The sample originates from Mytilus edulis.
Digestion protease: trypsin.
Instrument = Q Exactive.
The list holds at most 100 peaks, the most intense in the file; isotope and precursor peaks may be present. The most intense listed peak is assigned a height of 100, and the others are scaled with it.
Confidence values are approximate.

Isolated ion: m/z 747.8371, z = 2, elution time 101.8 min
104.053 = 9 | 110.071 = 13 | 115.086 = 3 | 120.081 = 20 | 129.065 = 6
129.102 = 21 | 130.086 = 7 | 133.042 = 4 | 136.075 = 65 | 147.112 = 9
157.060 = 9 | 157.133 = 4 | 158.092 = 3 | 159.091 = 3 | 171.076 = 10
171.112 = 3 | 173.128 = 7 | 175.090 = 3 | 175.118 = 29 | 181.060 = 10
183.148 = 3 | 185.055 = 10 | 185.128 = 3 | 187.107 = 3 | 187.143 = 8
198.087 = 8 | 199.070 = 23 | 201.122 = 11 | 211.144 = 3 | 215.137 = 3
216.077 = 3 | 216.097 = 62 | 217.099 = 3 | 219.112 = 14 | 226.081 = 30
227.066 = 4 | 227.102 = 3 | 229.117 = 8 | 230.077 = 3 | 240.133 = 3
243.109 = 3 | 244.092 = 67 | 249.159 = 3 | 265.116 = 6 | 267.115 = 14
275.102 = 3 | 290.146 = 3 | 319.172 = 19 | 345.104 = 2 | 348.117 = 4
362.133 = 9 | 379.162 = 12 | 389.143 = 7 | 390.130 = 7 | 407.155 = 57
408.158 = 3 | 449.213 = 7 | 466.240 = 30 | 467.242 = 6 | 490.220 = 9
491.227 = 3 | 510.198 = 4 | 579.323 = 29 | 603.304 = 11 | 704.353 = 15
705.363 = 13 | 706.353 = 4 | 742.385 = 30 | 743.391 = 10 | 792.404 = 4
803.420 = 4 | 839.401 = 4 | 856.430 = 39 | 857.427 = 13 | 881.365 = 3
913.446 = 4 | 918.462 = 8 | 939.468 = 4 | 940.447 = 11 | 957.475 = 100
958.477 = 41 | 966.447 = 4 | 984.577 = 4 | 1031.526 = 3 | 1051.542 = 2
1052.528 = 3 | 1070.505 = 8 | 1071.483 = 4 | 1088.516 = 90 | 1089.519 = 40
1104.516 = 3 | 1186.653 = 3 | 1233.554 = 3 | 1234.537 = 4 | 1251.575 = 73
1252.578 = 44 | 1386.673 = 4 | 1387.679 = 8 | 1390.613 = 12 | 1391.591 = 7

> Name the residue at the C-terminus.
Arginine [R].

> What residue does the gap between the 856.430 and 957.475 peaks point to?
Gap of 101.045 observed, consistent with residue mass 101.048 for threonine (T).

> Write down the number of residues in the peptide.
A total of 12 residues.

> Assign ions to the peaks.
175.118 = y1 | 319.172 = y3 | 466.240 = y4 | 579.323 = y5 | 742.385 = y6 | 856.430 = y7 | 957.475 = y8 | 1088.516 = y9 | 1251.575 = y10 | 244.092 = b2 | 407.155 = b3 | 158.092 = y1-NH3 | 449.213 = y4-NH3 | 839.401 = y7-NH3 | 939.468 = y8-H2O | 940.447 = y8-NH3 | 1070.505 = y9-H2O | 1071.483 = y9-NH3 | 226.081 = b2-H2O | 227.066 = b2-NH3 | 389.143 = b3-H2O | 390.130 = b3-NH3 | 216.097 = a2 | 379.162 = a3 | 510.198 = internal YMTN | 104.053 = immonium M | 120.081 = immonium F | 136.075 = immonium Y | 217.099 = a2 isotope | 408.158 = b3 isotope | 467.242 = y4 isotope | 743.391 = y6 isotope | 857.427 = y7 isotope | 958.477 = y8 isotope | 1089.519 = y9 isotope | 1252.578 = y10 isotope

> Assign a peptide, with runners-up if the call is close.
NEYMTNYLFGSR [firm, 99%]

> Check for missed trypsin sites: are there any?
Zero.